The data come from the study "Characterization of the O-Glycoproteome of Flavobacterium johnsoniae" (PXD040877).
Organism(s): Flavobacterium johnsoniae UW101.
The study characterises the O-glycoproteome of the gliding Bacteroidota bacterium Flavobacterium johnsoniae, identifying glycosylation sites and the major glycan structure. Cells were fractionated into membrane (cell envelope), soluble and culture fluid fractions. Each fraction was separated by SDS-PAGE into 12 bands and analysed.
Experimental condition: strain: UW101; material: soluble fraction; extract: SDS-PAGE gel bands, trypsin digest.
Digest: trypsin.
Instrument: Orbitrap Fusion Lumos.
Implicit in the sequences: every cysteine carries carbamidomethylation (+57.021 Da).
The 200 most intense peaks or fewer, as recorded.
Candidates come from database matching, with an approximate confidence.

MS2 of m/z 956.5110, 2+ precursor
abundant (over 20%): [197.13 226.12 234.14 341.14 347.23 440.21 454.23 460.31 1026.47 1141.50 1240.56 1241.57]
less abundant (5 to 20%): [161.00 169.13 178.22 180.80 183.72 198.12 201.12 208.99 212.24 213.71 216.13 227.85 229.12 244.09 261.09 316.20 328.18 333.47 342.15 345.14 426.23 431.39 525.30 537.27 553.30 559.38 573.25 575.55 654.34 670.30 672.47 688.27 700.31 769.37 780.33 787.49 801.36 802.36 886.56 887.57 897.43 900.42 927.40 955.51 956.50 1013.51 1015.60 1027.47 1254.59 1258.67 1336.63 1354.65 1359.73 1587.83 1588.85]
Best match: VPQDITDQEVDLVLISK [95%]
Modified residues: none | Theoretical neutral mass: 1911.0201 Da | Intensity explained: 72% | Protein: Chain length determinant protein (Fjoh_1029, A5FL56) | Measured neutral mass: 1911.007 Da | Residues whose order the peaks leave open: V1-P2, S16-K17
Fragment ions: 341.14 is internal PQD | 234.14 is y2 | 1240.56 is b11 | 440.21 is b4 | 1026.47 is b9 | 460.31 is y4 | 454.23 is internal PQDI | 226.12 is internal PQ | 1241.57 is b11 isotope | 347.23 is y3 | 197.13 is b2 | 244.09 is internal QD | 525.30 is a5 | 169.13 is a2 | 553.30 is b5 | 670.30 is internal PQDITD | 672.47 is y6 | 787.49 is y7 | 1027.47 is b9 isotope | 342.15 is internal PQD isotope | 1015.60 is y9 | 897.43 is b8 | 1359.73 is y12 | 1587.83 is y14 | 1258.67 is y11 | 198.12 is internal PQ-28 | 216.13 is y2-18 | 886.56 is y8 | 769.37 is b7 | 559.38 is y5 | 345.14 is internal TDQ | 1336.63 is b12-17 | 654.34 is b6 | 328.18 is internal VDL | 229.12 is internal DI | 201.12 is internal IS